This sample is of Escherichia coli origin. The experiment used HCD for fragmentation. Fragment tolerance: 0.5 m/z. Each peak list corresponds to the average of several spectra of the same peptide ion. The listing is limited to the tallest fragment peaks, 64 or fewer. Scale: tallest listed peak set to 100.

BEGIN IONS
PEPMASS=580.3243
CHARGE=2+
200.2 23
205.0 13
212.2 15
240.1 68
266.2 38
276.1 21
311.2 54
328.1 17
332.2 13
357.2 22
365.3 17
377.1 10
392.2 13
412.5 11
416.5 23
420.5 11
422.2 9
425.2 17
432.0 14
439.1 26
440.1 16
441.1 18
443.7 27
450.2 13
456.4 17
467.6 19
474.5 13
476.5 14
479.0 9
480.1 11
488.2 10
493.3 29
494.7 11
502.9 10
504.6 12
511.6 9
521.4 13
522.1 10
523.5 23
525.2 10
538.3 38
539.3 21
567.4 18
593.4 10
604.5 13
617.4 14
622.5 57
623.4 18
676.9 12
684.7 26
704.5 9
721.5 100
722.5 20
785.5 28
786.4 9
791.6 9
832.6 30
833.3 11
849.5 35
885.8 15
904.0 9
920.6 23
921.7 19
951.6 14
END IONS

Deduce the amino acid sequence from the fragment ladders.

Taking the precursor at m/z 580.3243 with its charge of 2+, we get a neutral mass of 1158.634 Da.

y fragments, read from the C-terminus, starting with one water and one proton (19.018):
y? 266.2: +247.2 = a stretch of undetermined residues
y? 365.3: +99.1 = V
y? 493.3: +128.0 = K/Q
y? 622.5: +129.2 = E
y? 721.5: +99.0 = V
y? 849.5: +128.0 = K/Q
y? 920.6: +71.1 = A
Interval from the last y ion to the full peptide (MH+): 239.0 = a stretch of undetermined residues

Start at 1.007 (a proton) and follow the b series from the N-terminus:
b? 240.1: +239.1 = a stretch of undetermined residues
b? 311.2: +71.1 = A
b? 439.1: +127.9 = K/Q
b? 538.3: +99.2 = V

So far the sequence reads [gap 239.1]A(K/Q)VE(K/Q)V[gap 247.2], with masses in place of the unread parts.

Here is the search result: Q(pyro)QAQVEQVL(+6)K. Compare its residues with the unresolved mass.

Q(pyro)Q accounts for the 239.1 gap (calc. 239.091).
L(+6)K accounts for the 247.2 gap (calc. 247.199).
Peptide mass: 1158.634 Da (calculated).

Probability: 0.99
Fragment annotation: 721.5 y6; 240.1 b2; 622.5 y5; 311.2 b3; 538.3 b5; 266.2 y2; 849.5 y7; 832.6 y7-NH3; 493.3 y4; 439.1 b4; 920.6 y8; 722.5 y6 isotope; 623.4 y5 isotope; 365.3 y3; 212.2 a2; 704.5 y6-NH3; 422.2 b4-NH3